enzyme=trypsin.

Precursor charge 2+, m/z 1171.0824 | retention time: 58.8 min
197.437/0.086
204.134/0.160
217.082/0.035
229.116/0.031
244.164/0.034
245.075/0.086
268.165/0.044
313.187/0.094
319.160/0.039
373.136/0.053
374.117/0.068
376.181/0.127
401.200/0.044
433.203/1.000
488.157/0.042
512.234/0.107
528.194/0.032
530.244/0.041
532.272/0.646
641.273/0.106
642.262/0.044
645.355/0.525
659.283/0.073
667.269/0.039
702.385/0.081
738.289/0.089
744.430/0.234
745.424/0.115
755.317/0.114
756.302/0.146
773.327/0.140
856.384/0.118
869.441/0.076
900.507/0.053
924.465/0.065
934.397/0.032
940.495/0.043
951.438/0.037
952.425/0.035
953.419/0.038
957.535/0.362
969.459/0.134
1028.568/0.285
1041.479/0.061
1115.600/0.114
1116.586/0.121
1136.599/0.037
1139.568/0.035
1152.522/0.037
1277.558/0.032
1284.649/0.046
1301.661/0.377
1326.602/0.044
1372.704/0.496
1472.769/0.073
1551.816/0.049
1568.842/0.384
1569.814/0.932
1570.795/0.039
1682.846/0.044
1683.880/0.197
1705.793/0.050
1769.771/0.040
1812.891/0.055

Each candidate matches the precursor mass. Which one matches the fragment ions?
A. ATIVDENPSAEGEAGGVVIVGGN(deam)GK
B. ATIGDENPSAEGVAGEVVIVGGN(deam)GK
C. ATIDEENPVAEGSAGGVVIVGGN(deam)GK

Select C (ATIDEENPVAEGSAGGVVIVGGN(deam)GK).

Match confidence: 99%
Peak annotations: 204.134: y2, 217.082: int. DE-CO, 229.116: int. ID, 245.075: int. DE, 268.165: b3-H2O, 313.187: int. GGVV, 319.160: y3, 373.136: int. EEN, 374.117: int. DEE, 376.181: y4, 401.200: b4, 433.203: y5, 488.157: int. DEEN, 512.234: b5-H2O, 530.244: b5, 532.272: y6, 641.273: b6-H2O, 645.355: y7, 659.283: b6, 744.430: y8, 755.317: b7-H2O, 756.302: b7-NH3, 773.327: b7, 900.507: y10, 940.495: y11-NH3, 951.438: b9-H2O, 952.425: b9-NH3, 957.535: y11, 969.459: b9, 1028.568: y12, 1115.600: y13, 1284.649: y15-NH3, 1301.661: y15, 1372.704: y16, 1568.842: y18, 1682.846: y19